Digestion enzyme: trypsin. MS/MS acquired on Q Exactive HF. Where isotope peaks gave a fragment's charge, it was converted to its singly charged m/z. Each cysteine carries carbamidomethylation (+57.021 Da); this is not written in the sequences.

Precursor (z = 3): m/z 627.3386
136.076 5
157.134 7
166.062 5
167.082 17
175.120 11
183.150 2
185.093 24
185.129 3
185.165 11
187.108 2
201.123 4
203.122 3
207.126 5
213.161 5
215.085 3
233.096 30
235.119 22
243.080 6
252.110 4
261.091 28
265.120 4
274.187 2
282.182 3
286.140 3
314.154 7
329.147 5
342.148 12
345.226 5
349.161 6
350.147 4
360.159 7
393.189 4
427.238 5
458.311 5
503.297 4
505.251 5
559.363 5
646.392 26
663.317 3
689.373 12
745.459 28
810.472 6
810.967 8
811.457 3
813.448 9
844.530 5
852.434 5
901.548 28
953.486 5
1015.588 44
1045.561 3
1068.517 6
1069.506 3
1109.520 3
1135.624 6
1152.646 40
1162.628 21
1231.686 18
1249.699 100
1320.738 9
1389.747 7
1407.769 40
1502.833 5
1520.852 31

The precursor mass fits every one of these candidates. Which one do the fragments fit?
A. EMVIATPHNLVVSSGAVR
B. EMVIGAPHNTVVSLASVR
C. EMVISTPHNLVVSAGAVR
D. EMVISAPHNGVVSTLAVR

EMVISAPHNGVVSTLAVR, option D.

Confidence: 0.99
Explained peaks: [(175.120, "y(1)"), (274.187, "y(2)"), (345.226, "y(3)"), (458.311, "y(4)"), (559.363, "y(5)"), (646.392, "y(6)"), (745.459, "y(7)"), (844.530, "y(8)"), (901.548, "y(9)"), (1015.588, "y(10)"), (1152.646, "y(11)"), (1249.699, "y(12)"), (1320.738, "y(13)"), (1407.769, "y(14)"), (1520.852, "y(15)"), (810.472, "y(16)(2+)"), (261.091, "b(2)"), (360.159, "b(3)"), (1135.624, "y(11)-17"), (1231.686, "y(12)-18"), (1389.747, "y(14)-18"), (1502.833, "y(15)-18"), (243.080, "b(2)-18"), (342.148, "b(3)-18"), (233.096, "a(2)"), (157.134, "int(LA-28)"), (185.129, "int(LA)"), (185.165, "int(VI-28)"), (187.108, "int(VS)"), (201.123, "int(IS)"), (207.126, "int(PH-28)"), (213.161, "int(VI)"), (235.119, "int(PH)"), (252.110, "int(HN)"), (349.161, "int(PHN)"), (393.189, "int(SAPH)"), (505.251, "int(PHNGV)"), (810.967, "y(16)(2+) 13C")]